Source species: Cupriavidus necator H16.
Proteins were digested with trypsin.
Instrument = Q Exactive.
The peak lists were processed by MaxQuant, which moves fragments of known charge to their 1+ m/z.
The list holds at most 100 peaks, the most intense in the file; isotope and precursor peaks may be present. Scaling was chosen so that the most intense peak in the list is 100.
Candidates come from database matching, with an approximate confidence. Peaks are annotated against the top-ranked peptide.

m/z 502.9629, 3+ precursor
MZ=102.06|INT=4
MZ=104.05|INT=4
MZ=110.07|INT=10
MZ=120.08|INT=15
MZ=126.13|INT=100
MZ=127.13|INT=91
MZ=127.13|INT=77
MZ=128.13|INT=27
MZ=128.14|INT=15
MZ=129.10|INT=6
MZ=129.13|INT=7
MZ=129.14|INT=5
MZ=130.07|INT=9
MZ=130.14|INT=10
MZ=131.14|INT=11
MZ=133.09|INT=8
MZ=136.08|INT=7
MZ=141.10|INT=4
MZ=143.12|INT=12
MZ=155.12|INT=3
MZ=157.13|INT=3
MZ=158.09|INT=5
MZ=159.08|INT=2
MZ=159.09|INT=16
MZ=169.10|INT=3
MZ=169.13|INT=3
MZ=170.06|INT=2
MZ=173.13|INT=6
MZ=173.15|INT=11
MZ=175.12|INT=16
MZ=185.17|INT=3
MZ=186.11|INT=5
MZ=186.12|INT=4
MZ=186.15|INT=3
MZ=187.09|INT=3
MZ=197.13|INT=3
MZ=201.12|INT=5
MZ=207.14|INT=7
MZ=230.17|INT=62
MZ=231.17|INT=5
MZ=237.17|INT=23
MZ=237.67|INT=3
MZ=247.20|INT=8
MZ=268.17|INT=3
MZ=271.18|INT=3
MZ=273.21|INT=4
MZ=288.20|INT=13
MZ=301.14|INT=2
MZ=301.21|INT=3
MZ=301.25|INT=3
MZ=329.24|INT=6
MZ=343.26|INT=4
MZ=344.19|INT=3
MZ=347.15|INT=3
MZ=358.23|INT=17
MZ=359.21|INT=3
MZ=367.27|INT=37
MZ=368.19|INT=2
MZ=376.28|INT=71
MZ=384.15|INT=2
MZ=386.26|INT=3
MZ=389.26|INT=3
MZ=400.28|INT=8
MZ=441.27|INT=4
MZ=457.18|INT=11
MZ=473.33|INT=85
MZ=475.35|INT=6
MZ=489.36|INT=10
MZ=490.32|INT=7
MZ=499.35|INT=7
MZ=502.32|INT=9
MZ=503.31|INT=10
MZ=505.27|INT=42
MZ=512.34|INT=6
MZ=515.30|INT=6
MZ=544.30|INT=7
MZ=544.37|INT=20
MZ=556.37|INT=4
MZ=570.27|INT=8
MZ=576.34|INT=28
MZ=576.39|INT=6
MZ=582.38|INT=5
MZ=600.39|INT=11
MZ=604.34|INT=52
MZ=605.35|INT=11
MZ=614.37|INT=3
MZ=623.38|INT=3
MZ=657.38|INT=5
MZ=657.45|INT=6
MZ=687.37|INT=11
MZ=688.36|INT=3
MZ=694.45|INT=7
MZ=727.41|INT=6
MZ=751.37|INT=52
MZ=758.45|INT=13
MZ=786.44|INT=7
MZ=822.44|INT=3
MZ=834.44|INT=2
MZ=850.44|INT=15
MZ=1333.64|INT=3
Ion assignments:
376.28 y1 +K(+229.16)
473.33 y2 +P
237.17 y2++
544.37 y3 +A
657.45 y4 +L
358.23 b1 +(+229.16)-Q
505.27 b2 +M(+15.99)
604.34 b3 +V
751.37 b4 +M(+15.99)
850.44 b5 +V
441.27 b2-CH4SO
687.37 b4-CH4SO
786.44 b5-CH4SO
576.34 a3
822.44 a5
141.10 AP-CO internal
169.10 AP internal
104.05 immonium M
230.17 tag ion
126.13 reporter ion
127.13 reporter ion
127.13 reporter ion
128.13 reporter ion
128.14 reporter ion
129.13 reporter ion
129.14 reporter ion
130.14 reporter ion
131.14 reporter ion
231.17 tag ion iso1
237.67 y2++ iso1
Candidate: (+229.16)-QM(+15.99)VM(+15.99)VLAPK(+229.16)
Chance of being right: 0.99
Molecular formula: C61[13C]8H121N13[15N]2O17S2; Calculated monoisotopic mass: 1505.8715 Da; Cleavages seen: 8 of 8; Protein's organism: Cupriavidus necator; Measured neutral mass: 1505.867 Da